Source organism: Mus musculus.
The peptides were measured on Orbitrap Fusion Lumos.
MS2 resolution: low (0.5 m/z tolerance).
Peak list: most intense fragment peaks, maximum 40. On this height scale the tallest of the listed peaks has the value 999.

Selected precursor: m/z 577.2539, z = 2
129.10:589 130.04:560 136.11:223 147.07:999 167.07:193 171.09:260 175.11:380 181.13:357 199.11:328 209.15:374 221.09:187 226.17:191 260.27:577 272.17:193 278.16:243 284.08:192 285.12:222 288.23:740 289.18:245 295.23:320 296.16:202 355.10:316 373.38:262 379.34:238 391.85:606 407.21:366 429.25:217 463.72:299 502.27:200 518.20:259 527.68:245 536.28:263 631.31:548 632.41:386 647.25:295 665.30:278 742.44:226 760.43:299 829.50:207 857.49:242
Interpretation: S[Phospho]EPELEELK - 0.99
PTMs: phosphorylation on S1
Chemical formula: C46H77N10O22P
Monoisotopic mass: 1152.4952 Da
Error: -1.6 ppm
Bond coverage: 6 of 8
Measured neutral mass: 1152.493 Da
Residues the ladder does not order: S1-E2
Interpreted peaks: 147.07 -> y1; 129.10 -> y1-H2O; 260.27 -> y2; 631.31 -> y5; 199.11 -> b2-H3PO4; 760.43 -> y6; 518.20 -> y4; 857.49 -> y7; 742.44 -> y6-H2O; 429.25 -> y7 2+